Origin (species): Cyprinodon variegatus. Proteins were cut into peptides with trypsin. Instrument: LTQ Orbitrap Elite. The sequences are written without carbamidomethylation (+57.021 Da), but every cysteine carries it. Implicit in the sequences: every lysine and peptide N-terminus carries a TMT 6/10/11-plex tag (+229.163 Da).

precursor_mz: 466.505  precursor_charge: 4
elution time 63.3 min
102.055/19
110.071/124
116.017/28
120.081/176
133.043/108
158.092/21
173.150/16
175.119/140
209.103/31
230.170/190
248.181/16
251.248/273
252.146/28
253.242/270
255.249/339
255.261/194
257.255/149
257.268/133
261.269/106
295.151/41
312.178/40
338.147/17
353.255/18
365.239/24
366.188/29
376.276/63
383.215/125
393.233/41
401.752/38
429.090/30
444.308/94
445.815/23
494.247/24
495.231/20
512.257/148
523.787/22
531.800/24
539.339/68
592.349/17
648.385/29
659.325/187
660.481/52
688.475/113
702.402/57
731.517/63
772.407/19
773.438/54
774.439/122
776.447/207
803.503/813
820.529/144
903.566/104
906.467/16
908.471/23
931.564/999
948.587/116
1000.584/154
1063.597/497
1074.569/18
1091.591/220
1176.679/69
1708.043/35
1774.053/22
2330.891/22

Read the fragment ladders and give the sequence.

The neutral mass is 1861.991 Da for the 4+ precursor at m/z 466.505.

y ions in order from the C-terminus, measured from water plus a proton (19.018):
y1 175.119: +156.101 = R
y2 312.178: +137.059 = H
y3 383.215: +71.037 = A
y4 512.257: +129.042 = E
y5 659.325: +147.068 = F
y6 772.407: +113.082 = L/I
Beyond the last y ion, up to the whole peptide (MH+): 1090.59 = an open gap

b series (read from the N-terminus; start 1.007, a proton):
b2 688.475: +687.468 = perhaps K(+229.16) + T, after taking off the terminal +229.16 (order unknown)
b3 803.503: +115.028 = D
b4 931.564: +128.061 = Q
b5 1091.591: +160.027 = C(+57.02)

These singly charged ions give only part of the sequence: [687.468]DQCLFEAHR. I and L are not distinguished.

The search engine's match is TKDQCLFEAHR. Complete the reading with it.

687.468: [TMT6plex]-TK[TMT6plex], 687.469 by calculation
Total: 1861.987 Da calculated, 1861.991 Da from the precursor.

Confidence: very high, 99%
Peak annotations: 102.055: imm E, 110.071: imm H, 120.081: imm F, 133.043: imm C(cam), 158.092: y1-NH3, 175.119: y1, 209.103: int(AH), 230.170: tag ion, 295.151: y2-NH3, 312.178: y2, 338.147: int(EAH), 366.188: y3-NH3, 383.215: y3, 494.247: y4-H2O, 495.231: y4-NH3, 512.257: y4, 659.325: y5, 660.481: a2, 688.475: b2, 772.407: y6, 803.503: b3, 903.566: a4, 931.564: b4, 1063.597: a5, 1074.569: b5-NH3, 1091.591: b5